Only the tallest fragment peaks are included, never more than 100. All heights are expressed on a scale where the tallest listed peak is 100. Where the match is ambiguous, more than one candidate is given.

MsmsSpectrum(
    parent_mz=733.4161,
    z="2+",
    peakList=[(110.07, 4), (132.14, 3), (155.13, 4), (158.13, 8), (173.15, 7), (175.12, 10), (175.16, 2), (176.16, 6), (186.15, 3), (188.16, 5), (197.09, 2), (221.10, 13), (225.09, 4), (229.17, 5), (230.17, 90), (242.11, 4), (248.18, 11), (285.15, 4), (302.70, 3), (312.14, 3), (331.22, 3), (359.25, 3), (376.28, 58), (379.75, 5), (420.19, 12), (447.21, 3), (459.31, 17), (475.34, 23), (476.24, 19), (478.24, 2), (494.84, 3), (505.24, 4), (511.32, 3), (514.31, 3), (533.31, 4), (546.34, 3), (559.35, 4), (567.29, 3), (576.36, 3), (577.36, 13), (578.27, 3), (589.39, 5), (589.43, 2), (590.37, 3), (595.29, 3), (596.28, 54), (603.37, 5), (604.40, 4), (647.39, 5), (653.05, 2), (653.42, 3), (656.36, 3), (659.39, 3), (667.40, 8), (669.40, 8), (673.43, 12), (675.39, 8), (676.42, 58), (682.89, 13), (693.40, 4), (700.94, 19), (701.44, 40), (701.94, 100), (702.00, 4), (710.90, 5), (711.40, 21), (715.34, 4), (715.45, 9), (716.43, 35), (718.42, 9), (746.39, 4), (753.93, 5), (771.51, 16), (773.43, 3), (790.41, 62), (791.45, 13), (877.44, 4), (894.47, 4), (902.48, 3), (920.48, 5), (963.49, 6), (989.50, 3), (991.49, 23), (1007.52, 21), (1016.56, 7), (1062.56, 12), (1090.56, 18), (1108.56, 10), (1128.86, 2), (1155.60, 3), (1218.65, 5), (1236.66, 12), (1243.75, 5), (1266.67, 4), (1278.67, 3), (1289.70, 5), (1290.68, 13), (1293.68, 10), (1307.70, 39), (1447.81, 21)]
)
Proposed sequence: TK[TMT6plex]SEDSNVK[TMT6plex], very high
Molecular formula: C56[13C]8H110N14[15N]2O22
Calculated monoisotopic mass: 1464.8190 Da
Backbone bonds with an ion: 8 of 8
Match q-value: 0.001
Order not shown by the fragments: none
Identified fragments: intact tag 230.17, b5 790.41, y4 676.42, y1 376.28, b7 991.49, y2 475.34, y7 1007.52, b8 1090.56, b2 459.31, y8^2+ 682.89, y5 791.45, a8 1062.56, b4 675.39, a7 963.49, a4 647.39, y3 589.39, y6 920.48, b6 877.44, y6-H2O 902.48, b3 546.34, y7-H2O 989.50, y4-NH3 659.39, y1-NH3 359.25, y5-H2O 773.43

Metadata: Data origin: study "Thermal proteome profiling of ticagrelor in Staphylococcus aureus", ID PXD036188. The origin of the sample is Staphylococcus aureus. Sample conditions: tmt mix: ticagrelor doses and temperatures (2D thermal proteome profiling). Cleavage enzyme: trypsin. MS/MS acquired on Q Exactive.